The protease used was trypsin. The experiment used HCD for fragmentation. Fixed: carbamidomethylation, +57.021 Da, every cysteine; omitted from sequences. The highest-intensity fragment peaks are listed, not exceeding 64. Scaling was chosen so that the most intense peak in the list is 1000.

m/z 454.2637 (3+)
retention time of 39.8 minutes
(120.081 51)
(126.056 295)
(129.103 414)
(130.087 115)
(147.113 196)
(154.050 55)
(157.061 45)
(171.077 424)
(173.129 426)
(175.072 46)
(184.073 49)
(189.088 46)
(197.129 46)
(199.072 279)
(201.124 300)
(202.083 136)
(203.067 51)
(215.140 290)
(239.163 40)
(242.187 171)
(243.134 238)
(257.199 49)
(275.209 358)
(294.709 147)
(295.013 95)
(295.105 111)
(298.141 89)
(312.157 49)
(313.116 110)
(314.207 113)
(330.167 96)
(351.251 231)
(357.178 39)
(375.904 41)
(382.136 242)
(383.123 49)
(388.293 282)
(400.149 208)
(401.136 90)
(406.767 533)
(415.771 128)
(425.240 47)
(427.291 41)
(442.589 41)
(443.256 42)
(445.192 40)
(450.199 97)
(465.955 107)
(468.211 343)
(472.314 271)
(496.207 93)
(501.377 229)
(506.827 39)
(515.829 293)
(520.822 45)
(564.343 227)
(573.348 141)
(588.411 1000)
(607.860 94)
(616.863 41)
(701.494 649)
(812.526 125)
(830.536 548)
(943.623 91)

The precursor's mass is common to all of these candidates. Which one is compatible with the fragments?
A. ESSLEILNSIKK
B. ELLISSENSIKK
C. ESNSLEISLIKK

C

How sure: firm
Marked peaks: y1+ = 147.113, y2+ = 275.209, y3+ = 388.293, y4+ = 501.377, y5+ = 588.411, y5++ = 294.709, y6+ = 701.494, y6++ = 351.251, y7+ = 830.536, y7++ = 415.771, y8+ = 943.623, y8++ = 472.314, y9++ = 515.829, y1-H2O+ = 129.103, y1-NH3+ = 130.087, y2-H2O+ = 257.199, y7-H2O+ = 812.526, y7-H2O++ = 406.767, y9-H2O++ = 506.827, y10-NH3++ = 564.343, y11-NH3++ = 607.860, b2-H2O+ = 199.072, b3-H2O+ = 313.116, b4-H2O+ = 400.149, b4-NH3+ = 401.136, a2+ = 189.088, internal-SL-CO = 173.129, internal-SN-H2O = 184.073, internal-SL = 201.124, internal-SN = 202.083, internal-LE-CO = 215.140, internal-IK = 242.187, internal-LE = 243.134, internal-SLE-H2O = 312.157, internal-ISL = 314.207, internal-SLE = 330.167, internal-ISLI = 427.291